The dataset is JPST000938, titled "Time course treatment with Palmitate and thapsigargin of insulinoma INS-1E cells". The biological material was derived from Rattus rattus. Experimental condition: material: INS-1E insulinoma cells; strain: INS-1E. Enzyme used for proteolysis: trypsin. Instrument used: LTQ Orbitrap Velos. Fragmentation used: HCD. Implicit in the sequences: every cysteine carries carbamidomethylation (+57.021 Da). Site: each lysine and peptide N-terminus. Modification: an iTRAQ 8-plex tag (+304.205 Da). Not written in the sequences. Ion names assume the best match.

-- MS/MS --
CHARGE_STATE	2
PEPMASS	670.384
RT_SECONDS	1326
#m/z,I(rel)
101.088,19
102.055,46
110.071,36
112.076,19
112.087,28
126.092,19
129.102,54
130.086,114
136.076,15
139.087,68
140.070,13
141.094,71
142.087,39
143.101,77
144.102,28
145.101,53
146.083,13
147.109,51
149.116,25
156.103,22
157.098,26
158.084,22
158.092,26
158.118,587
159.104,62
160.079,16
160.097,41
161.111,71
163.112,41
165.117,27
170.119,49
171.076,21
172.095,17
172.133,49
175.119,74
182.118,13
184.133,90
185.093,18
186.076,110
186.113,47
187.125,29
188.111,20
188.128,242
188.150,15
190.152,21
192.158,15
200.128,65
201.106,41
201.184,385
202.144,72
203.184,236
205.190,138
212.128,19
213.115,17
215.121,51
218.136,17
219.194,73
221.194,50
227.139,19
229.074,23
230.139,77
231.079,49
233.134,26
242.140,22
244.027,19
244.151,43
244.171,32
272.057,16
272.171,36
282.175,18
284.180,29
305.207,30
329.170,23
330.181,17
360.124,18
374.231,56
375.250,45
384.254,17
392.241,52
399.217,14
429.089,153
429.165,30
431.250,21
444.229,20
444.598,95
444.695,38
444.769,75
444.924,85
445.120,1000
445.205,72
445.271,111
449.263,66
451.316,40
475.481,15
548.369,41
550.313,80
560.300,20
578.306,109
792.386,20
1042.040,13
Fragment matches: 578.306 [b3]; 550.313 [a3]; 449.263 [b2]; 392.241 [b1]; 102.055 [immonium E]; 548.369 [y2]; 451.316 [y1]; 305.207 [cleaved tag]; 431.250 [b2-H2O]; 560.300 [b3-H2O]
Likeliest peptide: SGEVDPK
Confidence: high
Modifications: only the fixed ones; Calculated monoisotopic mass: 1338.7605 Da; Backbone bonds with an ion: 5 of 6; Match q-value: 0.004; Precursor neutral mass: 1338.753 Da